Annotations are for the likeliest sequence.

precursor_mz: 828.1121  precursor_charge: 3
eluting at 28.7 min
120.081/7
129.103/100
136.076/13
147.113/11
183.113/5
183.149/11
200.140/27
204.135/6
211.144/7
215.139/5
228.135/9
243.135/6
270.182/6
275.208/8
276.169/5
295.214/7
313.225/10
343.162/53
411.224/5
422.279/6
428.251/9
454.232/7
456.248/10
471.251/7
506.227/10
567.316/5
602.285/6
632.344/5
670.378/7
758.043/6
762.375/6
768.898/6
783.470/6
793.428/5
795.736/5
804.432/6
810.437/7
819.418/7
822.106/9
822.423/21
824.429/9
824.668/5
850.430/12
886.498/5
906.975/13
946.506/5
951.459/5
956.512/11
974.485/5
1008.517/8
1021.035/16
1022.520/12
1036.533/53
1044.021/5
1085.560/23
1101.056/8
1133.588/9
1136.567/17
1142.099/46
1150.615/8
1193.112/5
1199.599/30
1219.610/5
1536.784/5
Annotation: 129.103 is y1-H2O | 1142.099 is y19++ | 200.140 is b2 | 1085.560 is y18++ | 822.423 is precursor-NH3+++ | 1021.035 is y17++ | 136.076 is immonium Y | 906.975 is y15++ | 1022.520 is y8 | 850.430 is y14++ | 956.512 is y16++ | 147.113 is y1 | 313.225 is b3 | 1133.588 is y9-NH3 | 822.106 is precursor-H2O+++ | 428.251 is GEIK internal | 275.208 is y2 | 1150.615 is y9 | 120.081 is immonium F | 670.378 is b6 | 295.214 is b3-H2O | 768.898 is y13++ | 422.279 is y3 | 783.470 is b7 | 243.135 is LE internal | 804.432 is y20+++ | 1219.610 is b11 | 276.169 is FK internal | 632.344 is y10++ | 183.113 is b2-NH3 | 1536.784 is y13 | 974.485 is b17++ | 215.139 is LE-CO internal | 946.506 is b8
Ranking:
- AKLEEVLYSGEIKNDEELFKK: 99%
Chemical formula: C112H180N26O37
Theoretical neutral mass: 2481.3003 Da
Matched intensity: 58%
Backbone bonds with an ion: 15 of 20
Protein: Conserved hypothetical archaeal protein (MMP0021, Q6M196)
Protein positions: 32-52
Measured neutral mass: 2481.314 Da
Probable co-eluting peptide: INDIYPDTGVISYGK, 2+, precursor 827.92. Ions: 204.135 is y2 | 228.135 is b2 | 343.162 is b3 | 454.232 is y4 | 456.248 is b4 | 567.316 is y5 | 1036.533 is y10 | 1199.599 is y11

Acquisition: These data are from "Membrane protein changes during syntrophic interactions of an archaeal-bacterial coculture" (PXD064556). Species in the dataset: Nitratidesulfovibrio vulgaris str. Hildenborough and Methanococcus maripaludis S2. The peptides result from digestion with trypsin. The instrument in this experiment was Orbitrap Exploris 480; ions were fragmented by HCD.